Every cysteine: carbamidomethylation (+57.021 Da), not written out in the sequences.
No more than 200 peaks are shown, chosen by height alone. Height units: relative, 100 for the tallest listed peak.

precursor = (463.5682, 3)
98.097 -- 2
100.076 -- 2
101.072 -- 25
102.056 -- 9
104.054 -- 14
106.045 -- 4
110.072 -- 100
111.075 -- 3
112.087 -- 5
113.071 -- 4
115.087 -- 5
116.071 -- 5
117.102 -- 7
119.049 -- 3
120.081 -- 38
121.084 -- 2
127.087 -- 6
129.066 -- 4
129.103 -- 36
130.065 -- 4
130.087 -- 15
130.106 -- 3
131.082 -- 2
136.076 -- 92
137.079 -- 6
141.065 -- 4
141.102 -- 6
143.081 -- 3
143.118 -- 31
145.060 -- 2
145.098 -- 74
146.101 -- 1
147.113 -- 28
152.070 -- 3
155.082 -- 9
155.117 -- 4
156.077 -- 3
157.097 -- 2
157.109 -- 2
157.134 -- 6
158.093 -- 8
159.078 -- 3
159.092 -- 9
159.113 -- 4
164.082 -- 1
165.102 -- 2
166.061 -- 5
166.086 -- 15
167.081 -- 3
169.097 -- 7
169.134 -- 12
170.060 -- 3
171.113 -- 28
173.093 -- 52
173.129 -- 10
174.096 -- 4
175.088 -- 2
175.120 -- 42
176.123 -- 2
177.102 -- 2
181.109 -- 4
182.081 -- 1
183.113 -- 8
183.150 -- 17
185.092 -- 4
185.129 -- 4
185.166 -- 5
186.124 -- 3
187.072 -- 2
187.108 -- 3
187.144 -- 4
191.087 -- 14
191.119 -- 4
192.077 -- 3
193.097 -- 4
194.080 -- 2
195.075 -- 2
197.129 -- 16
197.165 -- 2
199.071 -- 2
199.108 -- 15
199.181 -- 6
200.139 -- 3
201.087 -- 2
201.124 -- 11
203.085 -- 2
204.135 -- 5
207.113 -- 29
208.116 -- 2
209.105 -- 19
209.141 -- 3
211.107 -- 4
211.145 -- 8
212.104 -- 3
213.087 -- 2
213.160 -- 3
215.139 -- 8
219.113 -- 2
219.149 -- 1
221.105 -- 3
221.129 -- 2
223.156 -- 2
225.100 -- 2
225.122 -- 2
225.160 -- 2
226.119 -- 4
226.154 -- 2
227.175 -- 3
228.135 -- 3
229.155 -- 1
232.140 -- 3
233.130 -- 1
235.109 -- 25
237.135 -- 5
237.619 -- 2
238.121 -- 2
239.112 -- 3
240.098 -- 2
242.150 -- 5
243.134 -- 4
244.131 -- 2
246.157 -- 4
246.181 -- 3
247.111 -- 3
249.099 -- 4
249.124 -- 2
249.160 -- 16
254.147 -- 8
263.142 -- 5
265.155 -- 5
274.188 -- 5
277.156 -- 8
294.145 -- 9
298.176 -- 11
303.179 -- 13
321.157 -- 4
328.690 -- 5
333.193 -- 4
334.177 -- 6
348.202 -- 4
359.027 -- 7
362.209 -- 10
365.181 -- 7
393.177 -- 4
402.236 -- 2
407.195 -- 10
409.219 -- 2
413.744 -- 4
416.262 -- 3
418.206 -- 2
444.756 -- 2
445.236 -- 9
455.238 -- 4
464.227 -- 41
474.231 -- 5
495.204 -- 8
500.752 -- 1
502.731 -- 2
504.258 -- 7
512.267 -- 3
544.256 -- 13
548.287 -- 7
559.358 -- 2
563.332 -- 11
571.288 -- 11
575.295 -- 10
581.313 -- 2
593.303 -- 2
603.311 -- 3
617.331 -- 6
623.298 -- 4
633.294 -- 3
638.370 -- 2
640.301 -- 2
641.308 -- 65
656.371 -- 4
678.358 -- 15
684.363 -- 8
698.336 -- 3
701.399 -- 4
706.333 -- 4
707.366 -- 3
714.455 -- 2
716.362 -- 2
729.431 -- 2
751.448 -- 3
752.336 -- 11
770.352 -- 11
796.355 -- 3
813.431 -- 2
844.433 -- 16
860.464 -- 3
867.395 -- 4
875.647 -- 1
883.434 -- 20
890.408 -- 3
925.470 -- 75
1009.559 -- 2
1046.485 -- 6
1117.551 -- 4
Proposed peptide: TAVAYLEPHMEK - 99%
Modifications: none
Monoisotopic mass: 1387.6806 Da
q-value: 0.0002
Order not shown by the fragments: T1-A2, M10-E11
What each peak is:
m/z 147.113: y1+
m/z 407.195: y3+
m/z 544.256: y4+
m/z 641.308: y5+
m/z 321.157: y5++
m/z 770.352: y6+
m/z 883.434: y7+
m/z 1046.485: y8+
m/z 1117.551: y9+
m/z 173.093: b2+
m/z 129.103: y1-H2O+
m/z 130.087: y1-NH3+
m/z 130.065: y2-NH3++
m/z 623.298: y5-H2O+
m/z 752.336: y6-H2O+
m/z 155.082: b2-H2O+
m/z 254.147: b3-H2O+
m/z 145.098: a2+
m/z 242.150: internal AVA
m/z 334.177: internal VAY
m/z 495.204: internal EPHM
m/z 102.056: imm. E
m/z 104.054: imm. M
m/z 110.072: imm. H
m/z 136.076: imm. Y
m/z 111.075: imm. H 13C
m/z 130.106: y1-H2O+ 13C
m/z 137.079: imm. Y 13C
m/z 146.101: a2+ 13C
m/z 174.096: b2+ 13C

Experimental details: Derived from Streptomyces rimosus subsp. rimosus. Sample conditions: material: cells. Proteins were digested with trypsin. Instrument for these spectra: Q Exactive HF. Processing: isotope clusters collapsed and converted to charge 1; other peaks left as measured.